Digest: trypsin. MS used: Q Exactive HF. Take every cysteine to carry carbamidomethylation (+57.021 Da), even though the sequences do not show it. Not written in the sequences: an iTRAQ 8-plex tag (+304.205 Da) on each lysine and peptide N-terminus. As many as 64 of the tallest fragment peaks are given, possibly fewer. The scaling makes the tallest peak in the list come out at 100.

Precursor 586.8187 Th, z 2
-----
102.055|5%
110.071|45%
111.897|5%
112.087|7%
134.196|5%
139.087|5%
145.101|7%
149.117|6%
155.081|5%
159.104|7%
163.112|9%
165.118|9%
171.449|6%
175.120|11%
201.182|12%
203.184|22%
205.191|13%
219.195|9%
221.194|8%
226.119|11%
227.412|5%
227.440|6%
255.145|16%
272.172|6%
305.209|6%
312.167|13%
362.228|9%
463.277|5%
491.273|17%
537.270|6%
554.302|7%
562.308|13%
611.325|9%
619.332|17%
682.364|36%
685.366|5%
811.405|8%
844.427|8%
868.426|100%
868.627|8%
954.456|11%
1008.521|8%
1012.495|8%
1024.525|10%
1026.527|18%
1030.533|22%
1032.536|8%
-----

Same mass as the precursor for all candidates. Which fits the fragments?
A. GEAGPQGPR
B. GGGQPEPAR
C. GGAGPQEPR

A

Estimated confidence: 0.99
Matched peaks: y1 = 175.120; y2 = 272.172; y5 = 554.302; y6 = 611.325; y7 = 682.364; y8 = 811.405; b1 = 362.228; b2 = 491.273; b3 = 562.308; b4 = 619.332; y2-NH3 = 255.145; y3-NH3 = 312.167; y5-NH3 = 537.270; a2 = 463.277; internal-AGP = 226.119; E immonium = 102.055; R-NH3 immonium = 112.087; whole tag = 305.209